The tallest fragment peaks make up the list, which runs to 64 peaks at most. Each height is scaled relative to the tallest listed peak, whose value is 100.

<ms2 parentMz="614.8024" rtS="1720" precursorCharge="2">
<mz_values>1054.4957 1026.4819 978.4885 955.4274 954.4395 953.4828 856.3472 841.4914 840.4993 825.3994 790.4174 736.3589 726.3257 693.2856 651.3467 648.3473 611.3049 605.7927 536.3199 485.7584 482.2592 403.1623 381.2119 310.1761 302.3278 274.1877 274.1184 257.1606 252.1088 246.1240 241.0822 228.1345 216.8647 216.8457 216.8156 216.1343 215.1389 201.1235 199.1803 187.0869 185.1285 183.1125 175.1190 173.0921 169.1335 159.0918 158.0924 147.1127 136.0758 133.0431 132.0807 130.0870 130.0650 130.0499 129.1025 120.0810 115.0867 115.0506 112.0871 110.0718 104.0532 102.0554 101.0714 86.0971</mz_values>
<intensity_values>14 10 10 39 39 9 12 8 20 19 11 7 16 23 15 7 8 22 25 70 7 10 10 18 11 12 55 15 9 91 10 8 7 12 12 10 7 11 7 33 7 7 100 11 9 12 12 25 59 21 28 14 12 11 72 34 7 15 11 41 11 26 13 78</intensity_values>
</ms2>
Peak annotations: 175.1190 (y1 +R); 274.1877 (y2 +V); 536.3199 (y4 +YV); 651.3467 (y5 +D); 485.7584 (y7(2+) +YR); 130.0499 (b1 +[+42.0106]-S); 693.2856 (b5); 856.3472 (b6 +Y); 158.0924 (y1-NH3); 257.1606 (y2-NH3); 790.4174 (y6-NH3); 953.4828 (y7-NH3); 241.0822 (b2-H2O); 102.0554 (a1); 605.7927 (p-H2O(2+)); 112.0871 (imm. R-NH3); 136.0758 (imm. Y)
Possible peptides:
- [+42.0106]-SEYRDYVVR - very strong
Mass error: +1.5 ppm | Intensity explained: 32% | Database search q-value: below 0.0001 | Measured neutral mass: 1227.590 Da | Order not fixed by the main ion series: Y3-R4

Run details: The sample analysed here came from Giardia duodenalis assemblage B. Experimental condition: strain: WBC6; material: trophozoites; genotype: wild type (untransfected); medium: modified TYI-S-33. The protease here was trypsin. Which instrument and fragmentation? Q Exactive HF and HCD.